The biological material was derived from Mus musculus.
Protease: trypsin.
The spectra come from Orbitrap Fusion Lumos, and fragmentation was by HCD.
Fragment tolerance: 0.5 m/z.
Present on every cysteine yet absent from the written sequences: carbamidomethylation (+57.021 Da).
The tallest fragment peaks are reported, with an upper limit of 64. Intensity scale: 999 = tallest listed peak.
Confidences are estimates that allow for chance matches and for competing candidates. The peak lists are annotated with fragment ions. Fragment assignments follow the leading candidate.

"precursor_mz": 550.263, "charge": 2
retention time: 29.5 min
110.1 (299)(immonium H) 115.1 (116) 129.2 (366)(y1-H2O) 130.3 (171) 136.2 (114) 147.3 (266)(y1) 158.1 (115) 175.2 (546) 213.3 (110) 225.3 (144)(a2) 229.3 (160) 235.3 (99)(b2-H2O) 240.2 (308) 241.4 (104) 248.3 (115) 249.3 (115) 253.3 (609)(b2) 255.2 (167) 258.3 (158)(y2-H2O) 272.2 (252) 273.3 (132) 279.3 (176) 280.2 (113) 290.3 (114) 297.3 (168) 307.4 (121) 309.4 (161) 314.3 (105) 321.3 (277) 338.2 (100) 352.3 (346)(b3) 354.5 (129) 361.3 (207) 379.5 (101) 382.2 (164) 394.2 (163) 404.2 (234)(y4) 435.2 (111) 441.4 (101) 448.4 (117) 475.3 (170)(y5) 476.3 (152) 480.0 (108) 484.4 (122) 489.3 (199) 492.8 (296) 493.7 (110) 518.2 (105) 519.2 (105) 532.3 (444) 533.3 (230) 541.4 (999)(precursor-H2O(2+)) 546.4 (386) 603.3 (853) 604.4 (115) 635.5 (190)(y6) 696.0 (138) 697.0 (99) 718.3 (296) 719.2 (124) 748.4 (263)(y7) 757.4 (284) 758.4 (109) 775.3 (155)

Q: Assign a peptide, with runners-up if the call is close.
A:
* DHVICAGAEK - 99%

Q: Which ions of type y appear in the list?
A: y1, y4, y5, y6 and y7.

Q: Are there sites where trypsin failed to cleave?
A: Zero missed sites.